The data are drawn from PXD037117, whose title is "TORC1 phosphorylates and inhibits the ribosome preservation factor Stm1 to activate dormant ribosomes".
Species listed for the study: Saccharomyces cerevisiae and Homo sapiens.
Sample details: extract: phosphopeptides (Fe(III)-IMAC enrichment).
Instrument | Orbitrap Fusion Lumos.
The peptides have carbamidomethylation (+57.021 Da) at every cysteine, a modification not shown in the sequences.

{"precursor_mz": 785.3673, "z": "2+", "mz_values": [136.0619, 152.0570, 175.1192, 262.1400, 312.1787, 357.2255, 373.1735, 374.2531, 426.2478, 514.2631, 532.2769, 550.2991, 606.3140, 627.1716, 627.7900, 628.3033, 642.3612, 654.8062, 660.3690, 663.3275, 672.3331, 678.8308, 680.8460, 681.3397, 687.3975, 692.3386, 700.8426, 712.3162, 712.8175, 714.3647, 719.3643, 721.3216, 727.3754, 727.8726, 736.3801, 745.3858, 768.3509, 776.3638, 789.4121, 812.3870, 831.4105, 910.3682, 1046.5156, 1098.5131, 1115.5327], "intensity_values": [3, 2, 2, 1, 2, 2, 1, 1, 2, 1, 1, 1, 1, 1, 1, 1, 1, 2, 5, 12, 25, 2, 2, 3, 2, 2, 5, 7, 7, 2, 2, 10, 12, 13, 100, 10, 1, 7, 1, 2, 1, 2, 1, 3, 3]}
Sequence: VTRS[Phospho]QEELREDK (very high, 98%)
Modifications: phosphorylation on S4
Formula: C60H105N20O27P
Monoisotopic mass: 1568.7196 Da
Matched intensity: 59%
Bond coverage: 6 of 11
Precursor neutral mass: 1568.720 Da
Annotation: y(2) 262.1400, b(3) 357.2255, y(3)-H2O 373.1735, b(4)-H3PO4 426.2478, int. LRED 514.2631, y(5)-H2O 642.3612, b(10)++ 654.8062, y(5) 660.3690, b(11)-H3PO4++ 663.3275, b(11)++ 712.3162, b(11)++ isotope 712.8175, parent-H3PO4++ 736.3801, parent-H2O++ 776.3638, y(6) 789.4121, b(7)-H3PO4 812.3870, b(7) 910.3682, y(8) 1046.5156, y(9)-H3PO4 1115.5327